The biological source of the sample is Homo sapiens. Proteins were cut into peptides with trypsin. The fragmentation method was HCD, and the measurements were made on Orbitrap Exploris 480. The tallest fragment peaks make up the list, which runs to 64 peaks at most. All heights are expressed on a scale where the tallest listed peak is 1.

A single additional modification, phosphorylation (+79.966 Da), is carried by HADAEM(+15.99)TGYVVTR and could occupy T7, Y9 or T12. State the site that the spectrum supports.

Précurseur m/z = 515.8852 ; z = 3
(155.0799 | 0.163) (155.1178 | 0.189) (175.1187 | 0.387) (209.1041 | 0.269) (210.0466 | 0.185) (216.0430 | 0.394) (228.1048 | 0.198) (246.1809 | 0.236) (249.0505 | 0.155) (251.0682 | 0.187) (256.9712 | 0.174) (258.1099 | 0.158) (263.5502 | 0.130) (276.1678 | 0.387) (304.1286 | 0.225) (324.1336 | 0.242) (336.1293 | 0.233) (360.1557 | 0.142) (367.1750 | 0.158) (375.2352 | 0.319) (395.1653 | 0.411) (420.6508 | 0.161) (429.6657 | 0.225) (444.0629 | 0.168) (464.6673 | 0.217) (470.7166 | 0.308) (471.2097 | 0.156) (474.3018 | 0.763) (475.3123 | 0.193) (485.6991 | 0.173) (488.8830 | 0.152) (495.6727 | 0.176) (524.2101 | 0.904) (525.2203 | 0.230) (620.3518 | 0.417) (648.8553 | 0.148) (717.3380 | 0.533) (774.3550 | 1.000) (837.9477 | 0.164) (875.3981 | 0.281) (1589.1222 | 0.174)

The position is Y9, as in HADAEM(+15.99)TGY(+79.97)VVTR. Judged by y5 at 717.3380 and y6 at 774.3550, the fit is to Y9 and not to T7. y2 at 276.1678, y3 at 375.2352 and y4 at 474.3018: consistent with Y9, not with T12.

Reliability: 99%
Assigned peaks:
y6: 774.3550
b5: 524.2101
y4: 474.3018
y5: 717.3380
b4: 395.1653
imm Y(ph): 216.0430
y1: 175.1187
y2: 276.1678
y3: 375.2352
y7: 875.3981
b2: 209.1041
b3: 324.1336
b6++: 336.1293
a4: 367.1750
int. ADA: 258.1099